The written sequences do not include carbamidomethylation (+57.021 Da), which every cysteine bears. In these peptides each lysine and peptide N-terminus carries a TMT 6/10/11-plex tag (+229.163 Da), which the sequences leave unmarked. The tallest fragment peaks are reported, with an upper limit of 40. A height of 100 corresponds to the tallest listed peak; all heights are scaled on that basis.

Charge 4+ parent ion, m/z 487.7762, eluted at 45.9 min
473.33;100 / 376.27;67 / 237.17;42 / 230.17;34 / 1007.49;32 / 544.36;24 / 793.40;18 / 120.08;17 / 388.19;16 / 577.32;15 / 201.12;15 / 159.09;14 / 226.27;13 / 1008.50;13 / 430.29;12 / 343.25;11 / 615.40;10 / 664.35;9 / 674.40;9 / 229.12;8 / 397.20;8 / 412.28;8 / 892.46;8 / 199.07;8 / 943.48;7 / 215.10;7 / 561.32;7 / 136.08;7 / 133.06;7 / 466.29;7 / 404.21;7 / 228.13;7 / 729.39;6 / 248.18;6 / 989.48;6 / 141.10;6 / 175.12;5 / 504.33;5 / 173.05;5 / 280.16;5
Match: ISM[Oxidation]SEVDLNVAAPK, 0.99
Mods: oxidation on M3
Calculated mass: 1947.0753 Da
Backbone bonds with an ion: 11 of 13
Protein: Neuroblast differentiation-associated protein AHNAK (AHNAK, Q09666)
Neutral mass: 1947.076 Da
Residues whose order the peaks leave open: L8-V10
Peaks accounted for:
| m/z | ion |
|---|---|
| 473.33 | y2 |
| 376.27 | y1 |
| 237.17 | y2 2+ |
| 230.17 | intact tag |
| 1007.49 | b7 |
| 544.36 | y3 |
| 793.40 | b5 |
| 577.32 | b3 |
| 201.12 | int(EV-CO) |
| 430.29 | b2 |
| 343.25 | b1 |
| 615.40 | y4 |
| 664.35 | b4 |
| 229.12 | int(EV) |
| 412.28 | b2-H2O |
| 892.46 | b6 |
| 943.48 | b7-CH4SO |
| 215.10 | int(VD) |
| 228.13 | int(LN) |
| 729.39 | b5-CH4SO |
| 989.48 | b7-H2O |

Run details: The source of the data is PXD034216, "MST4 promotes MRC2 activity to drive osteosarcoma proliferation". The sample was obtained from Homo sapiens. Sample details: strain: SaOS-2; material: osteosarcoma cells; tmt mix: MST4 overexpression and empty vector control, three replicates each. Digestion was done with trypsin. Instrument: Orbitrap Fusion; fragmentation: HCD.